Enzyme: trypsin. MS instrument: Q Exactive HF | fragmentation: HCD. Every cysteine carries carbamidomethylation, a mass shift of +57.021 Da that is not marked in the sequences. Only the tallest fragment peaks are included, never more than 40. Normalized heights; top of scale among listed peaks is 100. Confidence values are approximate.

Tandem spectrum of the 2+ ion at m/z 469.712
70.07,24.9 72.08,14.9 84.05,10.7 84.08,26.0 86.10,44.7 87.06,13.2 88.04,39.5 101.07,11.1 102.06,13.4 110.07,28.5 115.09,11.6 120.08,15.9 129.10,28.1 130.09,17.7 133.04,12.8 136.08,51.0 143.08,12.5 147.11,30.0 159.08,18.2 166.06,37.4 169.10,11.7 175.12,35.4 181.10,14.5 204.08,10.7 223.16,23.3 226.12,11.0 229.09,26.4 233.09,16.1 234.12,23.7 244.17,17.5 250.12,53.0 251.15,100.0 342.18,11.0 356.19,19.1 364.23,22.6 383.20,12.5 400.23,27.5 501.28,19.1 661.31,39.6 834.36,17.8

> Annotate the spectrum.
{"P immonium": 70.07, "Q-NH3 immonium": 84.05, "a_1": 87.06, "Q immonium": 101.07, "C(cam) immonium": 133.04, "Y immonium": 136.08, "y_1": 175.12, "a_2": 250.12, "y_3-NH3": 383.20, "y_3": 400.23, "y_4": 501.28, "y_5": 661.31}

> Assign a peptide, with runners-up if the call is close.
NYCTPQR, very high

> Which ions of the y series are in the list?
y1, y3, y4 and y5.

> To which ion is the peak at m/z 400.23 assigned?
Identity of m/z 400.23: y_3 - the last 3 residues (PQR), charge 1+.

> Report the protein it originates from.
NADH dehydrogenase [ubiquinone] 1 alpha subcomplex subunit 1 (ndua-1, Q9U3H4, Caenorhabditis elegans), residues 38 to 44 (other genes whose proteins hold it: 1).